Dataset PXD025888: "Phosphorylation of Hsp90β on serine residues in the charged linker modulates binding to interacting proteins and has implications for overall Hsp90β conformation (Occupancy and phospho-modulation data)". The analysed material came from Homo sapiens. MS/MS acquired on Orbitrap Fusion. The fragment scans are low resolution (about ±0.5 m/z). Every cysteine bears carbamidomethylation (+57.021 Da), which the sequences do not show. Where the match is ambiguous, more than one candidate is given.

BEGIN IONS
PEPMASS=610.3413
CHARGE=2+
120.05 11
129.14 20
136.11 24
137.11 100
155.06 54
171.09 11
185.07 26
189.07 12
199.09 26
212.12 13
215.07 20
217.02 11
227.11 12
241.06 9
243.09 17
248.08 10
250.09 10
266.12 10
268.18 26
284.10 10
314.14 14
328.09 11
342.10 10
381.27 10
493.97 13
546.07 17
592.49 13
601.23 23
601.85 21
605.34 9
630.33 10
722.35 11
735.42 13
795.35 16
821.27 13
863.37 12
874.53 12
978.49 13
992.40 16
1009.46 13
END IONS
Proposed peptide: ESEEK(+8.01)EVLLK(+8.01) (confidence 0.99)
PTMs: a heavy SILAC label on K5 and a heavy SILAC label on K10; Calculated mass: 1218.6678 Da; Backbone bonds with an ion: 6 of 9; Source protein: Serine/threonine-protein phosphatase 4 regulatory subunit 3A (PPP4R3A, Q6IN85); Position in protein: 724-733; Neutral mass: 1218.668 Da
What each peak is:
137.11 y1-18
155.06 y1
189.07 a2
199.09 b2-18
217.02 b2
250.09 y2-18
268.18 y2
328.09 b3-18
381.27 y3
546.07 y9^2
601.23 p-18^2
722.35 b6-18
821.27 b7-18
874.53 y7